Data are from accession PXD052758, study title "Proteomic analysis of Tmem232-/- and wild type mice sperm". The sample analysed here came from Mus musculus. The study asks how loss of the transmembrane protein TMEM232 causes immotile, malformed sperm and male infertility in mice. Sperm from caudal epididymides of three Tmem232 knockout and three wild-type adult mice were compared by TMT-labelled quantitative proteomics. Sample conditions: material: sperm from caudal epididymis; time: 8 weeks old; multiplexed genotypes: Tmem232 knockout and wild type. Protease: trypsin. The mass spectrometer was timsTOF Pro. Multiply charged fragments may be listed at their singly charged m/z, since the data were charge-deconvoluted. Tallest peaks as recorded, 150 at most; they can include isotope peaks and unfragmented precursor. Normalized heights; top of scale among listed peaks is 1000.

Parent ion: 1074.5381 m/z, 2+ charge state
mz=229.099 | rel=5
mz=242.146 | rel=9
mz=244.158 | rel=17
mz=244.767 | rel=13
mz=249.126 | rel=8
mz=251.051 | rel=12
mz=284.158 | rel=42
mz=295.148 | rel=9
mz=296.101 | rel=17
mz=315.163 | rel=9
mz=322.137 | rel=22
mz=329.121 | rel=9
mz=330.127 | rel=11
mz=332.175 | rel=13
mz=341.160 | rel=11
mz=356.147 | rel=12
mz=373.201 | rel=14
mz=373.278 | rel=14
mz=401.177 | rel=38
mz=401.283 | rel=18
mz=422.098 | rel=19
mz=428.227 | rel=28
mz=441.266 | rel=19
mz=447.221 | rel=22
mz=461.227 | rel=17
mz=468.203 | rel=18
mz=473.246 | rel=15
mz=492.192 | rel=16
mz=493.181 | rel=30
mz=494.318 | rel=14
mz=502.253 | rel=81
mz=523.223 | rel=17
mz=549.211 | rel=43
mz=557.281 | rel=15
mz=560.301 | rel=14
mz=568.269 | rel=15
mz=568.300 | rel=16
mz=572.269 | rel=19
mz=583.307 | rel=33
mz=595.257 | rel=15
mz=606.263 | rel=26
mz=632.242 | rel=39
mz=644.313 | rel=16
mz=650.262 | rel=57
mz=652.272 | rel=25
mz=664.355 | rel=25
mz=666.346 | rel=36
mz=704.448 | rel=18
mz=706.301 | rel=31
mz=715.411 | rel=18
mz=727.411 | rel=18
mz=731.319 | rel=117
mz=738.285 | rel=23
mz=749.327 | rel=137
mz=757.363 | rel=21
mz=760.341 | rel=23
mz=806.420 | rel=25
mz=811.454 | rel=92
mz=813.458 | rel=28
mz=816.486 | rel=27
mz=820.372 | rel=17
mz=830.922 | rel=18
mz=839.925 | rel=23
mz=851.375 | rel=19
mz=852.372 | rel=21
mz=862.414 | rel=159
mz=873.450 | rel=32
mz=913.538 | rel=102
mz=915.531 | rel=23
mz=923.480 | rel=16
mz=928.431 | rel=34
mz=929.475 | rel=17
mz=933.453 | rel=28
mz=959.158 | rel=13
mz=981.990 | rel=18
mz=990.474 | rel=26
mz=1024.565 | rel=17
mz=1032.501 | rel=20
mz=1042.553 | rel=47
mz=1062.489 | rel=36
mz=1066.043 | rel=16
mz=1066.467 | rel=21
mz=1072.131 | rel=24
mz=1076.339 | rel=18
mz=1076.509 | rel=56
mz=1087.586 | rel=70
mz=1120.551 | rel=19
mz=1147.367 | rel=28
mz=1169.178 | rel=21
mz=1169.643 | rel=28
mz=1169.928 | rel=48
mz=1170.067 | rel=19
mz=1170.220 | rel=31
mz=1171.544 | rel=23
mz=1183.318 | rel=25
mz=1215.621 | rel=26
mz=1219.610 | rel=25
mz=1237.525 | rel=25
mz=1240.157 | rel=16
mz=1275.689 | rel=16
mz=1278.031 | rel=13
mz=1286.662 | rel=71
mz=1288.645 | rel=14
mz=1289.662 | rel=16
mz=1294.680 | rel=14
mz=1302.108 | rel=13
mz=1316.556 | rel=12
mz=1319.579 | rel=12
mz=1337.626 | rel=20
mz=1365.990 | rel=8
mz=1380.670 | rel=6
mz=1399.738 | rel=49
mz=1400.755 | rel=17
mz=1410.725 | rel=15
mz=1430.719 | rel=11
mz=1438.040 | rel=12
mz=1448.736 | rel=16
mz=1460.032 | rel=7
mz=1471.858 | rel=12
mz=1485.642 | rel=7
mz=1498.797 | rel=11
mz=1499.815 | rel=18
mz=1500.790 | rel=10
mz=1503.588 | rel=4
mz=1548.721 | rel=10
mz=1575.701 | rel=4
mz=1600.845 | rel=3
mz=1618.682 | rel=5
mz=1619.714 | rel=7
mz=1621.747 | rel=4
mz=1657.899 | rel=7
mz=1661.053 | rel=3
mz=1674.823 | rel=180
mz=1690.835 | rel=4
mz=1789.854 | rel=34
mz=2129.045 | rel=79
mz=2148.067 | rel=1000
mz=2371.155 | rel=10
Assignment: PAC(+57.02)YGTVLAEFQPLVEEPK
Confidence in the match: very high, 99%
Competing matches: none found
Mods: carbamidomethylation on C3; Chemical formula: C98H150N22O30S; Theoretical neutral mass: 2147.0609 Da; Intensity explained: 47%; Bond coverage: 12 of 18; Protein match: Albumin (Alb, P07724); Location: 391-409; Taxon: Mus musculus; Neutral mass: 2147.062 Da; Specificity: one end was not made by the enzyme; Order taken from the database: P1-A2, F11-Q12, P13-V15, E17-K19
Assigned peaks:
- int. YGT, 322.14
- b3, 329.12
- int. EEP, 356.15
- y3, 373.20
- b4, 492.19
- y4, 502.25
- b5, 549.21
- int. PLVEE, 568.30
- y5-H2O, 583.31
- b6-H2O, 632.24
- b6, 650.26
- b7-H2O, 731.32
- b7, 749.33
- y7, 811.45
- b8, 862.41
- b9, 933.45
- y17-NH3++, 981.99
- y17++, 990.47
- b10, 1062.49
- precursor-NH3++, 1066.04
- y10, 1215.62
- y11, 1286.66
- b12-H2O, 1319.58
- b12, 1337.63
- y12, 1399.74
- y13, 1498.80
- precursor, 2148.07